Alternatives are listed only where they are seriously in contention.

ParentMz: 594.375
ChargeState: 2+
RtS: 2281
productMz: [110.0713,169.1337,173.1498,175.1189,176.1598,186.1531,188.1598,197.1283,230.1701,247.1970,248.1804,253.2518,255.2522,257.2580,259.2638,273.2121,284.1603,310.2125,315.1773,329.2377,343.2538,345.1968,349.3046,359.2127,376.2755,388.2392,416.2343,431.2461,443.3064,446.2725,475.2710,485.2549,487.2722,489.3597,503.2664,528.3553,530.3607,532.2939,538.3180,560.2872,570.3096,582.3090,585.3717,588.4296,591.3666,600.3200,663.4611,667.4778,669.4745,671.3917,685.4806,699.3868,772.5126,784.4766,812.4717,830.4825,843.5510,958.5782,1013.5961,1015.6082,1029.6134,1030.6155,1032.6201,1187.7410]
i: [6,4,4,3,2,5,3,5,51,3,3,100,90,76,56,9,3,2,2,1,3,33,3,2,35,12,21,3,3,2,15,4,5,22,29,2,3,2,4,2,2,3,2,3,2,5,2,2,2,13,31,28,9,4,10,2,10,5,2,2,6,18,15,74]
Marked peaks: 376.2755 y1 +K(+229.16), 489.3597 y2 +I, 588.4296 y3 +V, 685.4806 y4 +P, 772.5126 y5 +S, 843.5510 y6 +A, 345.1968 b1 +(+229.16)-D, 416.2343 b2 +A, 503.2664 b3 +S, 600.3200 b4 +P, 699.3868 b5 +V, 812.4717 b6 +I, 485.2549 b3-H2O, 582.3090 b4-H2O, 388.2392 a2, 475.2710 a3, 671.3917 a5, 784.4766 a6, 585.3717 prec-H2O²⁺, 1187.7410 prec, 284.1603 int. SPV, 310.2125 int. PVI, 230.1701 intact tag
Rank 1: (+229.16)-DASPVIK(+229.16) (99%)
Elemental formula: C48[13C]8H96N10[15N]2O15
Organism: Pisum sativum

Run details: The sample under study is from Lathyrus oleraceus subsp. oleraceus. Protease for the digest: trypsin. The instrument used was Q Exactive.